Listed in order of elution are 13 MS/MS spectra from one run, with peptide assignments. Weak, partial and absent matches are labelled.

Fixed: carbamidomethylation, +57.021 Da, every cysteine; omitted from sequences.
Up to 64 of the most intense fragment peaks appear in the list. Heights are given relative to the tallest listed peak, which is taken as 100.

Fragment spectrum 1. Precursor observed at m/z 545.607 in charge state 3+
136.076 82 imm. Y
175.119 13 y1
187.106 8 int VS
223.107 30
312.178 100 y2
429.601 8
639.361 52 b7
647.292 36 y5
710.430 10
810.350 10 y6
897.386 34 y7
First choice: RVPAGTGVSYGYDHR
Certainty: good
Mods: none
Calculated monoisotopic mass: 1633.7961 Da
Explained intensity: 87%

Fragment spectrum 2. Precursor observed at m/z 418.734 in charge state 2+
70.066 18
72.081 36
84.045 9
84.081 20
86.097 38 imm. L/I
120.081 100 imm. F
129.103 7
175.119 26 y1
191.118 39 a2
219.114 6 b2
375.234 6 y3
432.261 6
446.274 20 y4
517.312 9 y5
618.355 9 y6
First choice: AFTAALSR
Certainty: firm
Mods: none
Calculated monoisotopic mass: 835.4552 Da
Explained intensity: 72%

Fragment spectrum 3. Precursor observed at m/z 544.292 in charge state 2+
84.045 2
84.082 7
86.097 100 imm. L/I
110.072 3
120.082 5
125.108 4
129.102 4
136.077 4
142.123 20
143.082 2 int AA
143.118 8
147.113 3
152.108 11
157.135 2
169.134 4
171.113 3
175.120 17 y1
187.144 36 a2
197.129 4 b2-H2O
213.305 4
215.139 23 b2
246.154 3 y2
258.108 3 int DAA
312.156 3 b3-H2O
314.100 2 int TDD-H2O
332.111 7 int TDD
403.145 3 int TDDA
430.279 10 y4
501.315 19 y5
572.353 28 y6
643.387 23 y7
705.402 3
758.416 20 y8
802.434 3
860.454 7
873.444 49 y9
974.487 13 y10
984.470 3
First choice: LTDDAAAALAR
Certainty: firm
Mods: none
Calculated monoisotopic mass: 1086.5669 Da
Explained intensity: 79%

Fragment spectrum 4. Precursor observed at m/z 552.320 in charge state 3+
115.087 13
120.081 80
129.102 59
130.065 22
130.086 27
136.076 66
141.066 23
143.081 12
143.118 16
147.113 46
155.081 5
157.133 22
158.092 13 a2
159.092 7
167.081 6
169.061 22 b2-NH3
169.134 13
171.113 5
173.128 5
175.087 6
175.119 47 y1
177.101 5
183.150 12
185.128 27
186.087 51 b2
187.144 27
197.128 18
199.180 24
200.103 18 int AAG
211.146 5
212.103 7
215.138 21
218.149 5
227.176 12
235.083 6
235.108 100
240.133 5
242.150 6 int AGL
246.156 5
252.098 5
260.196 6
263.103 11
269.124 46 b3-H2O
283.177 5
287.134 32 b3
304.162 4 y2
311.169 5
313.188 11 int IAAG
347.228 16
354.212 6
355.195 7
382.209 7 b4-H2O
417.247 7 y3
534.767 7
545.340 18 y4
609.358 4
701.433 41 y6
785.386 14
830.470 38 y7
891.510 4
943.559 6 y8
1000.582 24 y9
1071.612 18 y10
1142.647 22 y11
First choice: ANTLIAAGLEGVKLER
Certainty: firm
Mods: none
Calculated monoisotopic mass: 1653.9414 Da
Explained intensity: 35%

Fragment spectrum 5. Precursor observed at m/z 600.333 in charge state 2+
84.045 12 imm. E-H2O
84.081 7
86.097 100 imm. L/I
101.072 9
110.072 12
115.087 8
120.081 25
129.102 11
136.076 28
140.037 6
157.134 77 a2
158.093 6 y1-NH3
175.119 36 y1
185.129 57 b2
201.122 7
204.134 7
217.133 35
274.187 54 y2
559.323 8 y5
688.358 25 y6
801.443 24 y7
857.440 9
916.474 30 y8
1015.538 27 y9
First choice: ALVDIEIGDVR
Certainty: tentative
Not ruled out: AIVDIEIGDVR (tentative)
The sequence fits with Ile and with Leu.

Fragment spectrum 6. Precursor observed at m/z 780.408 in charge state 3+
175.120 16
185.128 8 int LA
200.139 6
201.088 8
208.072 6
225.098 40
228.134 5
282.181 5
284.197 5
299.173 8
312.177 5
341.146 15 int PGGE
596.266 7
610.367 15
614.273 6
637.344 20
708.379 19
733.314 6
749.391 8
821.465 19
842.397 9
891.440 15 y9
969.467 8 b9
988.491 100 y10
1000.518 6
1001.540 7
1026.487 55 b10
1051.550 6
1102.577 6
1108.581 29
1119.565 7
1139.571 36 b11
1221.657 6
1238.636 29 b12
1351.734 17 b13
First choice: RPDDLASVDGLVIPGGESSVIDK
Certainty: good
Mods: none
Calculated monoisotopic mass: 2338.2016 Da
Explained intensity: 50%
Probably mixed in: SHPALTAAVAEALGTEIAPVEHR (3+, m/z 780.75): 175.120 = y1, 225.098 = b2, 312.177 = y2, 637.344 = y5, 708.379 = y6, 749.391 = b8, 821.465 = y7, 1051.550 = y9, 1108.581 = y10, 1221.657 = y11

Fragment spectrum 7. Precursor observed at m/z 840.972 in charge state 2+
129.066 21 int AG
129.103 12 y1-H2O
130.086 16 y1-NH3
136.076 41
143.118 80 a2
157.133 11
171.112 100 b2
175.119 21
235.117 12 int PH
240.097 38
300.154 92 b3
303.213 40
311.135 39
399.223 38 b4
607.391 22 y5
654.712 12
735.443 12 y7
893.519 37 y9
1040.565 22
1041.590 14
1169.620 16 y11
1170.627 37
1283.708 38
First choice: GLEVIEFSAGAPHLLK
Certainty: good
Mods: none
Calculated monoisotopic mass: 1679.9247 Da
Explained intensity: 59%

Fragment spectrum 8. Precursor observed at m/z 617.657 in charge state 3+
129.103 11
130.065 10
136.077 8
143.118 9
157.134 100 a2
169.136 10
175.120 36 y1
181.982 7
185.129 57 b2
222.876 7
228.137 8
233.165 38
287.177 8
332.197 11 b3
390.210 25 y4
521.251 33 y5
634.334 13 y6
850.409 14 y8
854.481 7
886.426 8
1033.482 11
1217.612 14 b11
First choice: ALFIGDRLDTDIMGASR
Certainty: good
Mods: none
Calculated monoisotopic mass: 1849.9356 Da
Explained intensity: 68%

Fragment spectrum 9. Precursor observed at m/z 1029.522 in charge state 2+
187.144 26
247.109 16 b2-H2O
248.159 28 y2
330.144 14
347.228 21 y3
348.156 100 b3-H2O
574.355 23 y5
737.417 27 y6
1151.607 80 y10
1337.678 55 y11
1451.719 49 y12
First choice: YTTIQNWSNNVYNLVTK
Certainty: good
Mods: none
Calculated monoisotopic mass: 2057.0218 Da
Explained intensity: 91%

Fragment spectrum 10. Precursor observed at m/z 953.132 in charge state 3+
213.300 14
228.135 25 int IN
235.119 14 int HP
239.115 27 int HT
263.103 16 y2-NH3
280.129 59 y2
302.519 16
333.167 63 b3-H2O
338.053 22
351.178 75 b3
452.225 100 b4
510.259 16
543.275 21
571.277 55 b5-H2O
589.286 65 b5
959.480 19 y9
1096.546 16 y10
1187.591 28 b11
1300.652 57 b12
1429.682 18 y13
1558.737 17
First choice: NVHTHPTLSEALQEGFHGLAGHMINF
Certainty: good
Mods: none
Calculated monoisotopic mass: 2856.3766 Da
Explained intensity: 86%
Protein match: Dihydrolipoyl dehydrogenase (lpdA, A0ACD4B9U1)
Protein positions: 440-465

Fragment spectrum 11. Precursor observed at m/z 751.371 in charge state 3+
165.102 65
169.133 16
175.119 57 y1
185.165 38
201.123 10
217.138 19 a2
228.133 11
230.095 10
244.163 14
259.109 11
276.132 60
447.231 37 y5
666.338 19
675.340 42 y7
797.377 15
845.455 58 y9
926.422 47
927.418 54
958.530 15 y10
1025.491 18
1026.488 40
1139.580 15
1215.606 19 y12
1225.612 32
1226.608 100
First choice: IMEFALAGGM(ox)PCIGILDSGGAR
Certainty: speculative
Not ruled out: IM(ox)EFALAGGMPCIGILDSGGAR (speculative); IM(ox)EFAIAGGMPCIGILDSGGAR (speculative)
Probably mixed in: FQSLVEMGMGFVR (2+, m/z 750.87): 276.132 = b2, 666.338 = y6, 797.377 = y7, 926.422 = y8, 1025.491 = y9, 1225.612 = y11

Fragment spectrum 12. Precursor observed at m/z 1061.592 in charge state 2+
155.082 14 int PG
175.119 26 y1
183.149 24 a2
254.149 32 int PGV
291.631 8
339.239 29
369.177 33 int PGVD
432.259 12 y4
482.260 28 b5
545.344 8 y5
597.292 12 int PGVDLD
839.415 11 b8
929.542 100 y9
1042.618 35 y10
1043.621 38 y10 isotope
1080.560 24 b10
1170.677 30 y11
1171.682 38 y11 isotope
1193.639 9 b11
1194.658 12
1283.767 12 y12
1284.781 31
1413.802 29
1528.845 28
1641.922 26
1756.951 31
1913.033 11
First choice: IPGVDLDELQLPSTVLTGVR
Certainty: good
Mods: none
Calculated monoisotopic mass: 2121.1681 Da
Explained intensity: 70%

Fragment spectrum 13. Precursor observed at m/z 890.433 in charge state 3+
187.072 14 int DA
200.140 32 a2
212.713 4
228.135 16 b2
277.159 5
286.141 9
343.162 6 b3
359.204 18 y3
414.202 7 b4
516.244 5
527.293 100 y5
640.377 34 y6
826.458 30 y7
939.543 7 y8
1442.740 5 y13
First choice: NIDAFYEAFGVTESDALWLPAPSR
Certainty: good
Mods: none
Calculated monoisotopic mass: 2668.2809 Da
Explained intensity: 92%

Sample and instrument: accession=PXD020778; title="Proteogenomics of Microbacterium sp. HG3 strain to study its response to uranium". The sample was taken from Microbacterium sp. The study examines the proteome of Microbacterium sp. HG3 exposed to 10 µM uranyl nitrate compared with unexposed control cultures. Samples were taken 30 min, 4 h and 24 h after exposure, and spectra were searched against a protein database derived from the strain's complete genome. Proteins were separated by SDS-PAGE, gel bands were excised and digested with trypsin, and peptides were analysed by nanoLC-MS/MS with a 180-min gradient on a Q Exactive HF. The peptides come from proteins digested with trypsin. Mass spectrometer used: Q Exactive HF.